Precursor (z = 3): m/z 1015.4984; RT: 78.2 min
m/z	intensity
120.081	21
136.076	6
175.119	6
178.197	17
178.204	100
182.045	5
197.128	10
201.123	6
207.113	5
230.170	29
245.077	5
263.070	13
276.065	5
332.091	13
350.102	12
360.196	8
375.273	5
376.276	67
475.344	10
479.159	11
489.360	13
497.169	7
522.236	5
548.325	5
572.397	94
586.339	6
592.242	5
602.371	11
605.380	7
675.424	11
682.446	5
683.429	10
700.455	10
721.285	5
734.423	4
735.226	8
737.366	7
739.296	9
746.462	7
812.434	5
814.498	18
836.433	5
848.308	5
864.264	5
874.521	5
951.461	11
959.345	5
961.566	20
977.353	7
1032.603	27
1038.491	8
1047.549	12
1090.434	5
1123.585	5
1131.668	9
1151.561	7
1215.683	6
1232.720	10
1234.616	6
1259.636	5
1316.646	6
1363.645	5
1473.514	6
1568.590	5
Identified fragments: 120.081: imm. F, 197.128: internal PV, 201.123: internal TV, 230.170: cleaved tag, 245.077: internal DE, 263.070: b(2), 276.065: internal DC(cam), 332.091: b(3)-H2O, 350.102: b(3), 376.276: y(1), 475.344: y(2), 479.159: b(4)-H2O, 497.169: b(4), 572.397: y(3), 592.242: b(5)-H2O, 682.446: y(4)-H2O, 683.429: y(4)-NH3, 700.455: y(4), 721.285: b(6)-H2O, 739.296: b(6), 814.498: y(5), 961.566: y(6), 1032.603: y(7), 1131.668: y(8), 1215.683: y(9)-NH3, 1232.720: y(9), 1473.514: b(12), 1568.590: b(13)-H2O
Sequence: DM(ox)SFLESDC(cam)DEQLLITVAFNQPVK(tmt), confident, 99%
Modifications: oxidation on M2, carbamidomethylation on C9 and a TMT 6/10/11-plex tag on K24; Chemical formula: C130[13C]4H211N30[15N]O45S2; Error: +0.4 ppm; Backbone bonds with an ion: 14 of 23; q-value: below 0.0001; Protein: Thioredoxin-like protein 1 (Txnl1, Q8CDN6); Location: 153-176; Precursor neutral mass: 3043.473 Da

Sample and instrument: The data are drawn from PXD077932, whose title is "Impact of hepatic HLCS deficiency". Species of origin: Mus musculus. The sample: run type: fraction series; material: liver; genotype: Hlcs floxed; time: 24 h fasted; tmt mix: eGFP-injected control and iCre-injected Hlcs liver knockout; fraction: 14. For digestion, trypsin was used. Run on Orbitrap Fusion Lumos, fragmented with HCD.